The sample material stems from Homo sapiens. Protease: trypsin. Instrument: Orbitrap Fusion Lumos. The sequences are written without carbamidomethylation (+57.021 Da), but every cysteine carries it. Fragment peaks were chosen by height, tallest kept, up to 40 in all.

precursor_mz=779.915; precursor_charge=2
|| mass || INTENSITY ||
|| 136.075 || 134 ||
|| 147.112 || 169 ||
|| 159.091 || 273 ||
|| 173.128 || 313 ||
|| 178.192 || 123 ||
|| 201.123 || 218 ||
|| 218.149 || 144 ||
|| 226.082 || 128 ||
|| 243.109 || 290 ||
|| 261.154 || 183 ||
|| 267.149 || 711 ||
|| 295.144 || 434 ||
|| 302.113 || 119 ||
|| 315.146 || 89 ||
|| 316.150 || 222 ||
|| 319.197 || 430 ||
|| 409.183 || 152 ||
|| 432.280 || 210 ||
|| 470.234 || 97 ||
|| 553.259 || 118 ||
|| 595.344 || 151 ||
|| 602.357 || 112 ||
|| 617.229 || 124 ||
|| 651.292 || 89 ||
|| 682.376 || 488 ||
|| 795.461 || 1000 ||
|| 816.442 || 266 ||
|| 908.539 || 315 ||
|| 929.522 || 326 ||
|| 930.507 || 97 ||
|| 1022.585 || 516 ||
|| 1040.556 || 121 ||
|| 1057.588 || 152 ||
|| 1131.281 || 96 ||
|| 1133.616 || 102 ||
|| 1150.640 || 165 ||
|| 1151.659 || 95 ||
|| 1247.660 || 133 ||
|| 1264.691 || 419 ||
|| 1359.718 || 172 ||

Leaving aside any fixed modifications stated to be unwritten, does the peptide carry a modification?
No, none.

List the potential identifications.
FFNQNILSYITAK, probability 0.99

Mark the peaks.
{"795.461": "y7", "267.149": "a2", "1022.585": "y9", "682.376": "y6", "295.144": "b2", "319.197": "y3", "1264.691": "y11", "908.539": "y8", "243.109": "internal NQ", "201.123": "y2-17", "432.280": "y4", "147.112": "y1", "1150.640": "y10", "409.183": "b3", "595.344": "y5", "218.149": "y2", "136.075": "imm. Y", "1247.660": "y11-17", "1133.616": "y10-17", "470.234": "internal NQNI", "651.292": "b5"}
Probably co-isolated: SLDWQIDVDLLNK/2 at m/z 779.91, with y2 261.154, b3 316.150, y7 816.442, y8 929.522, y9 1057.588